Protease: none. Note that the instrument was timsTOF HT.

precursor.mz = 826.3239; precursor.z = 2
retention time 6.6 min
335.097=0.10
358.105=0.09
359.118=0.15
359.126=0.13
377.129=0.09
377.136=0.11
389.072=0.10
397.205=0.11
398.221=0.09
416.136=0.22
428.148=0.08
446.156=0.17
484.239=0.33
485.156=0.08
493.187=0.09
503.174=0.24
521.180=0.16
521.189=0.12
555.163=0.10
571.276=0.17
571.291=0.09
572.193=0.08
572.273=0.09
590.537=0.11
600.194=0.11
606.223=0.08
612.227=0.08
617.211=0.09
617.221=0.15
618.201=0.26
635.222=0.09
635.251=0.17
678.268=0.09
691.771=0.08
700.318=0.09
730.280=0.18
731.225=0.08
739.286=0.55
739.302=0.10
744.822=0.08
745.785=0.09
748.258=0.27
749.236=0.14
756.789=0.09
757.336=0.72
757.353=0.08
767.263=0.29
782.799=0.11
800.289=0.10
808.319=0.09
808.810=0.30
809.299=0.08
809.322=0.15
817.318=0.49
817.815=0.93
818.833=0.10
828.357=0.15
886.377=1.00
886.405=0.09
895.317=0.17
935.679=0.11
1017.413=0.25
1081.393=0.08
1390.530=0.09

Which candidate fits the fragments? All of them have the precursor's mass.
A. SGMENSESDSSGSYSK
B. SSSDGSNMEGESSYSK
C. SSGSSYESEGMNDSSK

B, that is, SSSDGSNMEGESSYSK. Compare the matched b and y ions: 4 for A, 14 for B and 2 for C.

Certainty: 99%
Peak identities: 886.377 = y8+; 817.815 = parent-NH3++; 757.336 = y7+; 739.286 = y14++; 817.318 = parent-H2O++; 484.239 = y4+; 748.258 = b8-H2O+; 618.201 = b7-NH3+; 1017.413 = y9+; 503.174 = b6-H2O+; 416.136 = b5-H2O+; 730.280 = y14-H2O++; 571.276 = y5+; 895.317 = b9+; 521.180 = b6+; 359.118 = b4-H2O+; 617.221 = b7-H2O+; 749.236 = b8-NH3+; 397.205 = y3+; 782.799 = y15++; 377.129 = b4+; 700.318 = y6+; 1390.530 = y13+; 635.222 = b7+; 493.187 = a6+